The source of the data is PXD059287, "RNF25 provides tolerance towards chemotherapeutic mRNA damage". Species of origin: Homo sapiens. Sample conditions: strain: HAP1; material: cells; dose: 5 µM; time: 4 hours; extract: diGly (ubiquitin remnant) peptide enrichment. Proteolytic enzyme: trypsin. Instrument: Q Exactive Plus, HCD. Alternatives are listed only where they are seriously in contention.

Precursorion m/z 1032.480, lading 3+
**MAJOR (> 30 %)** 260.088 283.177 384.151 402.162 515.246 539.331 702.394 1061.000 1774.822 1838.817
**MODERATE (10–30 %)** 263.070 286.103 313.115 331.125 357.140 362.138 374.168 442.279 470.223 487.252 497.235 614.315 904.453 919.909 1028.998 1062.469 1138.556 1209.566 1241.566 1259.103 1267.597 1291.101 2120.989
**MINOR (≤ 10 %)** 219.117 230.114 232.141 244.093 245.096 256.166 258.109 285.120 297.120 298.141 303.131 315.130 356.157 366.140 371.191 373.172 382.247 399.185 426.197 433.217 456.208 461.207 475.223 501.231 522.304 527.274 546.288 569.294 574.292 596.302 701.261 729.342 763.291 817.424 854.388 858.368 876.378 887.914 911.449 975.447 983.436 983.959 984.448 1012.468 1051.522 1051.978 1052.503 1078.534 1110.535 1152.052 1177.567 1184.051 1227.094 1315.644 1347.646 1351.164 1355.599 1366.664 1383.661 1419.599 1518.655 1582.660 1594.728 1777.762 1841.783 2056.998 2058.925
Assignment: SGDAAIVDM[+15.9949]VPGKPM[+15.9949]C[+125.0477]VESFSDYPPLGR
Probability: 0.90
Fragment assignments: y2 (232.141) | y4 (442.279) | y5 (539.331) | y6 (702.394) | y7 (817.424) | y8 (904.453) | y9 (1051.522) | y10 (1138.556) | y11 (1267.597) | y12 (1366.664) | y13 (1594.728) | y15 (1838.817) | y15 2+ (919.909) | y16 2+ (983.959) | y17 2+ (1012.468) | y18 (2120.989) | y18 2+ (1061.000) | y19 2+ (1110.535) | y20 2+ (1184.051) | y21 2+ (1241.566) | y22 2+ (1291.101) | y23 2+ (1347.646) | b3 (260.088) | b4 (331.125) | b5 (402.162) | b6 (515.246) | b7 (614.315) | b8 (729.342) | b9 (876.378) | b10 (975.447) | y5-NH3 (522.304) | y15-CH4SO (1774.822) | y15-CH4SO 2+ (887.914) | y18-CH4SO 2+ (1028.998) | y19-CH4SO 2+ (1078.534) | y20-CH4SO 2+ (1152.052) | y21-CH4SO 2+ (1209.566) | y22-CH4SO 2+ (1259.103) | y23-CH4SO 2+ (1315.644) | b4-H2O (313.115) | b5-H2O (384.151) | b6-H2O (497.235) | b7-H2O (596.302) | b9-H2O (858.368) | b10-CH4SO (911.449) | a4 (303.131) | a5 (374.168) | a6 (487.252) | internal GDA (244.093) | internal PM[+15.9949] (245.096) | internal AAI (256.166) | internal DAA (258.109) | internal DM[+15.9949] (263.070) | internal PGK (283.177) | internal GDAA (315.130) | internal VDM[+15.9949] (362.138) | internal DAAI (371.191) | internal VPGK (382.247) | internal VDM[+15.9949]V (461.207) | internal IVDM[+15.9949] (475.223) | internal PM[+15.9949]C[+125.0477]VE (701.261)